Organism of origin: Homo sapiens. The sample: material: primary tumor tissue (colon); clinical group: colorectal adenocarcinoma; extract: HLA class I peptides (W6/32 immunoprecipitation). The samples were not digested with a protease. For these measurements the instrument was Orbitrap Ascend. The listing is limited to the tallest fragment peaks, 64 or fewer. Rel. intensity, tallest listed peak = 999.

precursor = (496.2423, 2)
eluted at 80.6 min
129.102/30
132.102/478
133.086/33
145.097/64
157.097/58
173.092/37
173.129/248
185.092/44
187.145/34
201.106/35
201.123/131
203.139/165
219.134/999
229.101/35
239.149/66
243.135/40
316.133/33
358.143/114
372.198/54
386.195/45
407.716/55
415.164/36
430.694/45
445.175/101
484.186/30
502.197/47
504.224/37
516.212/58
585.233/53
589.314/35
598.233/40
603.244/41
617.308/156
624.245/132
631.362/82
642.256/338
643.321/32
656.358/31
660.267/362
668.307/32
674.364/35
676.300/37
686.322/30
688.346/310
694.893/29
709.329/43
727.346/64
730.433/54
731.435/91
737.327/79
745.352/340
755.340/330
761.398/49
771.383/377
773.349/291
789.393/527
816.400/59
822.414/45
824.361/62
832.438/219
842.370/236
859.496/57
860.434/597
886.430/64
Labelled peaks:
132.10 y(1)
219.13 y(2)
185.09 b(2)
316.13 b(3)
445.18 b(4)
502.20 b(5)
603.24 b(6)
660.27 b(7)
773.35 b(8)
201.12 y(2)-H2O
886.43 y(9)-H2O
484.19 b(5)-H2O
585.23 b(6)-H2O
642.26 b(7)-H2O
755.34 b(8)-H2O
842.37 b(9)-H2O
157.10 a(2)
745.35 a(8)
201.11 PM-CO internal
229.10 PM internal
358.14 PME internal
415.16 PMEG internal
516.21 PMEGT internal
Leading candidate: SPMEGTGISL 99%
Calculated mass: 990.4692 Da; Share of listed intensity explained: 50%; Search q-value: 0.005; Source protein: Nuclear receptor coactivator 1 (NCOA1, Q15788); Location: 474-483; Protein's organism: Homo sapiens; Observed mass: 990.470 Da; Order taken from the database: S1-P2